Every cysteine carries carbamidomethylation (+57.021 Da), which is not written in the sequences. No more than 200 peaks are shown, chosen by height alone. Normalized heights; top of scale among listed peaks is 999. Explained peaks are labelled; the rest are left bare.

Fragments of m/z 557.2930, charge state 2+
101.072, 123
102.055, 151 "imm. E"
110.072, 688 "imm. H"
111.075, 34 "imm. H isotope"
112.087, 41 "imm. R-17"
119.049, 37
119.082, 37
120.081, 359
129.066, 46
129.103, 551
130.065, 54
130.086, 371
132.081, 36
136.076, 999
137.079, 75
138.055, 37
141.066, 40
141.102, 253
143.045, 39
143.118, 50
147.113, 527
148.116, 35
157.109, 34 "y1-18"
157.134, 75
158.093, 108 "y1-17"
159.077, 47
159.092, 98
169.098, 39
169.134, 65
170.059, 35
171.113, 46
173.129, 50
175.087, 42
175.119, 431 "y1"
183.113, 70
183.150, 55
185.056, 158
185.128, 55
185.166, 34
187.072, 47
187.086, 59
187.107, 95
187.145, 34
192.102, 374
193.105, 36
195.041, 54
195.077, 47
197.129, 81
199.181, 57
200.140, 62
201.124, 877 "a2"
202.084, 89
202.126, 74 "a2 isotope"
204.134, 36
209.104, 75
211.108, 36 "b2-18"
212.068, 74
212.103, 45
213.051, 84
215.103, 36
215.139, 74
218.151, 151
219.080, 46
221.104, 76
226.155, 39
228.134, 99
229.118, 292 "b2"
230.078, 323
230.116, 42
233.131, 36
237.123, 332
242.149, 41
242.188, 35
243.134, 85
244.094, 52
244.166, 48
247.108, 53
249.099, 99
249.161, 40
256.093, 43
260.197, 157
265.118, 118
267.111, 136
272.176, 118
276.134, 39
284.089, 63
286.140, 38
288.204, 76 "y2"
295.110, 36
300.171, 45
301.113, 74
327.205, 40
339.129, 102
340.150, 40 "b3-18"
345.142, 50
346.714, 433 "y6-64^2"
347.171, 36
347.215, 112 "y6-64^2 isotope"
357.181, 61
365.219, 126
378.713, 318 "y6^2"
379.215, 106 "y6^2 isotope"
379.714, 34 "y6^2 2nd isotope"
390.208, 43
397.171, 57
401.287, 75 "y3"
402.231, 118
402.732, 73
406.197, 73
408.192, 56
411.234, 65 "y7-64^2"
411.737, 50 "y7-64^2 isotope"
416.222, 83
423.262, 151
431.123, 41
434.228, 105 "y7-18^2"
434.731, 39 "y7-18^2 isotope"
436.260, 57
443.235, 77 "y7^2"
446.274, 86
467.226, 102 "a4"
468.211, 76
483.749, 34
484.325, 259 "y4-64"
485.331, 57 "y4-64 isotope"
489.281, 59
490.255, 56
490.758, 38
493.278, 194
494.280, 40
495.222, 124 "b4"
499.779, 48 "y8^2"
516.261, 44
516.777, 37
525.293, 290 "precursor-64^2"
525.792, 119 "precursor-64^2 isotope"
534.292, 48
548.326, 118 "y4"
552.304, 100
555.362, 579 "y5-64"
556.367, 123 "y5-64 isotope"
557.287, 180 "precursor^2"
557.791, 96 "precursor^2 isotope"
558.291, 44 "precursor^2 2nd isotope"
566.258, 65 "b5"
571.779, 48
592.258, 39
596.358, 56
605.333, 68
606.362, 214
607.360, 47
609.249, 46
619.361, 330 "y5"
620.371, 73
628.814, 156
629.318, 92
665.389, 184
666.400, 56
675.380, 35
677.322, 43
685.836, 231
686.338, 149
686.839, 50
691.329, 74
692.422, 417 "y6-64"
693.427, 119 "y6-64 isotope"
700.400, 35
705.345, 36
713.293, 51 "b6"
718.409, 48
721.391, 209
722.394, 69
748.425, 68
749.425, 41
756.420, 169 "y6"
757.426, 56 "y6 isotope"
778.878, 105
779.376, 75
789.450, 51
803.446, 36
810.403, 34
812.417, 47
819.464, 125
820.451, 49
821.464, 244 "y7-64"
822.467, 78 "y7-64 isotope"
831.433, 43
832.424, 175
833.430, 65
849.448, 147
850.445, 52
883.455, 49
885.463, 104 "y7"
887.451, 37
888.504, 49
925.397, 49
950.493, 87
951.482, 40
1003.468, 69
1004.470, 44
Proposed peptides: {"DLEHAM(+15.99)LLR": "99%"}
PTMs: oxidation on M6 | Elemental formula: C47H80N14O15S | Calculated mass: 1112.5648 Da | Precursor error: +5.9 ppm | Explained intensity: 37% | Cleavages seen: 8 of 8 | Protein match: Serine/threonine-protein kinase TAO1 (TAOK1, Q7L7X3) | Taxon: Homo sapiens | Precursor neutral mass: 1112.571 Da
Apparently also in the isolation window: DNAM(+15.99)LEYLK (2+, m/z 556.77): 147.113 [y1], 230.078 [b2], 260.197 [y2], 301.113 [b3], 423.262 [y3], 552.304 [y4], 665.389 [y5], 883.455 [y7]

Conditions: Species of origin: Homo sapiens. Sample conditions: strain: VCaP; material: prostate cancer cell line. Peptides were produced with trypsin as the protease. The mass spectrometer used was Q Exactive Plus, with HCD as the fragmentation method.